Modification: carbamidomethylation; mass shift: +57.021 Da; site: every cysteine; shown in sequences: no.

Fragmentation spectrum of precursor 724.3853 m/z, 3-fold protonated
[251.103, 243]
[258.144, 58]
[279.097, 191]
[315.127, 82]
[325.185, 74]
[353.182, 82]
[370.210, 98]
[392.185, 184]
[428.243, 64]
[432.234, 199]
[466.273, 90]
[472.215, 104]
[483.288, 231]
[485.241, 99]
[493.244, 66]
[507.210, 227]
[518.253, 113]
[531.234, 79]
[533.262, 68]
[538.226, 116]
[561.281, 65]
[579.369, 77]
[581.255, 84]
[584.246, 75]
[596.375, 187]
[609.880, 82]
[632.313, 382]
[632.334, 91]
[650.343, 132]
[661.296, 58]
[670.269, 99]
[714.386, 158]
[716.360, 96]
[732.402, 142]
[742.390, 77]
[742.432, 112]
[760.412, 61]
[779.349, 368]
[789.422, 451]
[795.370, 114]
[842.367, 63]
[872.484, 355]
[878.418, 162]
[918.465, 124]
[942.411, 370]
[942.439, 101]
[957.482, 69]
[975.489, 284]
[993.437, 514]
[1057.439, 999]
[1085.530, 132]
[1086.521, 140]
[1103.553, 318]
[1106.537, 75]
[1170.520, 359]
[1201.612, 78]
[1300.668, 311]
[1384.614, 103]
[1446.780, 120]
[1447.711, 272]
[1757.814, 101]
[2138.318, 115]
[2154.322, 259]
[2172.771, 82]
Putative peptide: QVAAIIFEPVQGEGGFNVAPK
Match probability: 90%
Elemental formula: C100H155N25O29; Theoretical neutral mass: 2170.1423 Da; Precursor error: -3.8 ppm; Bond coverage: 9 of 20; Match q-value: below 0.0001; Source protein: 4-aminobutyrate aminotransferase PuuE (puuE, P50457); Location: 198-218; Species: Escherichia coli; Neutral mass: 2170.134 Da; Residues the ladder does not order: Q1-A4, F7-E8, P9-V10, G15-K21
Fragment ions: 315.127 int QGE; 325.185 int PVQ; 353.182 b_4-NH3; 370.210 b_4; 483.288 b_5; 596.375 b_6; 650.343 y_13 2+; 732.402 y_7; 789.422 y_8; 872.484 b_8; 918.465 y_9; 957.482 y_10-H2O; 975.489 y_10; 1085.530 y_11-H2O; 1086.521 y_11-NH3; 1103.553 y_11

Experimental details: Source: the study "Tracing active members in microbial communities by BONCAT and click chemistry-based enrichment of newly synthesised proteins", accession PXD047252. The study's record names Saccharomyces cerevisiae and Escherichia coli str. K-12 substr. W3110. The study develops a workflow to enrich newly synthesised proteins labelled by BONCAT (azidohomoalanine) using click chemistry and streptavidin affinity capture for metaproteomics. It was tested on a mixture of AHA-labelled E. coli shifted from glucose to lactose and unlabelled yeast. It was then applied to a laboratory biogas reactor community shifted from glucose to ethanol. Experimental condition: extract: newly synthesised protein eluate (amino acid-blocked streptavidin beads). Digested with trypsin. Instrument: Bruker Daltonics timsTOF series.